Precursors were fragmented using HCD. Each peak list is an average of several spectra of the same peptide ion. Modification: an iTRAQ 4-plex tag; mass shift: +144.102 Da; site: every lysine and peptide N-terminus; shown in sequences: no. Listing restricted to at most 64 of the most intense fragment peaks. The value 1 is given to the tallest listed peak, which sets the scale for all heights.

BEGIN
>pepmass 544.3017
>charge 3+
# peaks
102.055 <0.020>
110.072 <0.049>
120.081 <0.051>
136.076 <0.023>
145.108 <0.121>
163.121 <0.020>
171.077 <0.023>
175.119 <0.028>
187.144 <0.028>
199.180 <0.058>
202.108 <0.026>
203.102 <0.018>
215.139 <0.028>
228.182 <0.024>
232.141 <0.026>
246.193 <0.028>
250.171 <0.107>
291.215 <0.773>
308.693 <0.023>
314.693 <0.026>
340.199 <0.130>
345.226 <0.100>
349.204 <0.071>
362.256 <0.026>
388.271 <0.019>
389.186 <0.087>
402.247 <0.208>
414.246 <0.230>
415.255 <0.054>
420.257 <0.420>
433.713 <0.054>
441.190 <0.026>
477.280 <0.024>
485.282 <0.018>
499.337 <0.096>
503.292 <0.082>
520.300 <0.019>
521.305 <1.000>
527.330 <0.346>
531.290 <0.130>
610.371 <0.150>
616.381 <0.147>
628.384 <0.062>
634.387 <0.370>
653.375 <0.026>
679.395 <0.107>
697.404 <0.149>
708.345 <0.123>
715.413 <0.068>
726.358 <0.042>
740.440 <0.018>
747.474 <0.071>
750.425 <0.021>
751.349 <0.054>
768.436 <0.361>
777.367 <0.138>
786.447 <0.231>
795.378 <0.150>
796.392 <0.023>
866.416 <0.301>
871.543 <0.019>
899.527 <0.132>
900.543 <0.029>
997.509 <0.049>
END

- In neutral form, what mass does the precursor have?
  It comes to 1629.883 Da, via (m/z − 1.00728) × 3.

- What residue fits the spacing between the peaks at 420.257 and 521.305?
  Spacing 101.048 -> threonine (T), residue mass 101.048.

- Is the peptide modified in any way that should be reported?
  Yes. To be listed: phosphorylation on S3.

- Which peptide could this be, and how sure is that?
  SIS(ph)LTSALLTEK
Match probability: 99%

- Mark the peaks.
  102.06 [imm. E], 145.11 [whole tag], 187.14 [int LT-CO], 215.14 [int LT], 232.14 [b1], 291.22 [y1], 308.69 [y4-H2O++], 345.23 [b2], 402.25 [y2-H2O], 414.25 [b3-H3PO4], 415.26 [b3-H3PO4 isotope], 420.26 [y2], 503.29 [y3-H2O], 521.31 [y3], 527.33 [b4-H3PO4], 616.38 [y4-H2O], 628.38 [b5-H3PO4], 634.39 [y4], 708.35 [b5-H2O], 715.41 [b6-H3PO4], 726.36 [b5], 747.47 [y5], 786.45 [b7-H3PO4], 795.38 [b6-H2O], 796.39 [b6-H2O isotope], 866.42 [b7-H2O], 899.53 [b8-H3PO4], 900.54 [b8-H3PO4 isotope], 997.51 [b8]

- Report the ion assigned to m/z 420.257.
  The signal at m/z 420.257 is annotated y2: the last 2 residues (EK), charge 1+.

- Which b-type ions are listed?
  b1, b2, b5 and b8.

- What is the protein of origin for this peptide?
  CAP-Gly domain-containing linker protein 1 (Clip1, Q922J3), residues 1187 to 1198.

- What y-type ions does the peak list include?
  y1, y2, y3, y4 and y5.